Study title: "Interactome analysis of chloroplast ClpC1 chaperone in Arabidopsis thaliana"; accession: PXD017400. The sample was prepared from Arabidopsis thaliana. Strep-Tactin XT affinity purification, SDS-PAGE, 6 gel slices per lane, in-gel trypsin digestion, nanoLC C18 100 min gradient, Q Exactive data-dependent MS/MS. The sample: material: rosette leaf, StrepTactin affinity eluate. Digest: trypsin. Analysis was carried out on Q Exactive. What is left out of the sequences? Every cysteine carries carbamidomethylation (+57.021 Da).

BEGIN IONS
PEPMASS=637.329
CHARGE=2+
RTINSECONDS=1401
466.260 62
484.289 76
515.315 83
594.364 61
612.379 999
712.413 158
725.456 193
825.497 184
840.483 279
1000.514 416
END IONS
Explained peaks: {"515.315": "y5", "725.456": "y7 +IP", "840.483": "y8 +D", "1000.514": "y9 +C", "594.364": "y6-18"}
Candidates, best first:
- SSVCDIPPTGIK (prob. 90%)
Modifications: only the fixed ones
Elemental formula: C54H92N14O19S
Monoisotopic mass: 1272.6384 Da
Intensity explained: 41%
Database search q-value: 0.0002
Order taken from the database: S1-V3, I6-P7, P8-K12